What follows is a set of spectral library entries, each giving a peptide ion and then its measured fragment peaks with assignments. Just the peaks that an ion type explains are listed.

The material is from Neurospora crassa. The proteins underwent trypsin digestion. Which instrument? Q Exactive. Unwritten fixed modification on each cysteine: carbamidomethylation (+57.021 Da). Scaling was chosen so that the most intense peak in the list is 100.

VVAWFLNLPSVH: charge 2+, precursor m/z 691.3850
110.072	35	immonium H
120.081	77	immonium F
156.077	70	y1
159.092	81	immonium W
167.082	10	int PS-H2O
171.150	88	a2
183.150	17	int LP-CO
185.092	14	int PS
199.145	68	b2
211.145	8	int LP
228.135	14	int LN
230.130	21	int AW-CO
233.165	39	int FL-CO
255.145	13	y2
258.124	36	int AW
261.161	21	int FL
266.150	12	int PSV-H2O
270.182	31	b3
284.162	7	int PSV
306.160	11	int WF-CO
334.155	6	int WF
375.203	19	int FLN
405.194	13	int AWF
421.220	7	y4-H2O
439.231	100	y4
488.291	6	int FLNL
552.317	14	y5
666.357	13	y6
779.454	14	y7
926.518	15	y8
Confidence in the match: near certain

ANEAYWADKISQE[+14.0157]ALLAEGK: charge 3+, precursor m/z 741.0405
101.071	11	immonium Q
102.056	12	immonium E
129.103	88	y1-H2O
130.087	15	y1-NH3
136.076	60	immonium Y
147.113	27	y1
159.092	56	immonium W
169.061	54	b2-NH3
185.129	11	int AL
186.088	100	b2
186.123	16	y2-H2O
187.089	13	b2+i
187.108	10	y2-NH3
201.087	20	int EA
201.124	10	int IS
204.135	67	y2
216.098	14	int SQ
226.083	9	int NE-H2O
244.094	26	int NE
244.130	29	int DK
297.121	16	b3-H2O
298.104	44	b3-NH3
315.131	63	b3
315.167	38	y3-H2O
322.155	13	int YW-CO
329.218	9	int KIS
333.178	24	y3
350.151	24	int YW
369.141	38	b4-NH3
373.150	16	int WAD
386.168	15	b4
404.216	51	y4
421.187	15	int AYW
428.250	11	int ADKI
430.196	9	int SQE[+14.0157]A
501.247	10	int WADK
517.300	33	y5
630.384	25	y6
701.426	28	y7
836.950	10	y15^2
844.487	18	y8
972.534	9	y9
1059.571	43	y10
1172.657	15	y11
Confidence in the match: very likely

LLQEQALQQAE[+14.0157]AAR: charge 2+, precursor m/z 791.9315
101.072	29	immonium Q
102.056	10	immonium E
158.093	14	y1-NH3
175.119	100	y1
199.181	32	a2
227.177	11	b2
317.195	12	y3
355.235	11	b3
460.252	16	y4
531.292	20	y5
659.350	23	y6
669.842	10	y12-H2O^2
787.409	36	y7
900.490	36	y8
971.531	39	y9
1082.556	10	y10-NH3
1099.591	25	y10
1228.631	27	y11
Confidence in the match: very likely